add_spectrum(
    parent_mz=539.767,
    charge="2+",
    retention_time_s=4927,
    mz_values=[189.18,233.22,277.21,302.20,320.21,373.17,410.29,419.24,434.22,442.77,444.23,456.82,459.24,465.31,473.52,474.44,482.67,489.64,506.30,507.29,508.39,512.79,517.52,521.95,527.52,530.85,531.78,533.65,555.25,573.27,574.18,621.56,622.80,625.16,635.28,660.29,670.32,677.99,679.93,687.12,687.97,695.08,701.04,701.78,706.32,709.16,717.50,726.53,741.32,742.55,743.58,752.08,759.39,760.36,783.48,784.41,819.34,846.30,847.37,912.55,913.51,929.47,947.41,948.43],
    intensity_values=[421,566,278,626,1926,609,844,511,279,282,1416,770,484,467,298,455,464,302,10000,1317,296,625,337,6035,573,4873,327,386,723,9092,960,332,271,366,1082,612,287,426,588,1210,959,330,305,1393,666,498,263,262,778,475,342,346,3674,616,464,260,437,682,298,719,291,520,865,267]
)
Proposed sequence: DSGLAESVSTL
Confidence: 0.99
Mods: none
Chemical formula: C44H75N11O20
Bond coverage: 7 of 10
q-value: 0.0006
Protein's organism: Homo sapiens
Measured neutral mass: 1077.519 Da
Fragment assignments:
ion	m/z
y5	506.30
b6	573.27
precursor-H2O++	530.85
b8	759.39
y3	320.21
b5	444.23
y5 isotope	507.29
y6	635.28
b6 isotope	574.18
b10	947.41
b8-H2O	741.32
b6-H2O	555.25
b9	846.30
y7	706.32
y3-H2O	302.20
b8 isotope	760.36
b7	660.29
b4	373.17
y2	233.22
b10-H2O	929.47
y4	419.24
b9 isotope	847.37
b10 isotope	948.43

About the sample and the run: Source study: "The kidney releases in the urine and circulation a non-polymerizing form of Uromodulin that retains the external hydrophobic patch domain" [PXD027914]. Sample origin: Homo sapiens. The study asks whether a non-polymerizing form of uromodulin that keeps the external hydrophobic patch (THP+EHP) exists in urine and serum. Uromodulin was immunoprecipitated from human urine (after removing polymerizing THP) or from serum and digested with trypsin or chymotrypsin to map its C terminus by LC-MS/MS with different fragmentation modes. Experimental condition: method: Orbitrap Fusion Lumos, chymotrypsin digest, CID. Cleaved with chymotrypsin. Fragmentation used: CID. Expect fragment mass errors of up to 0.5 m/z.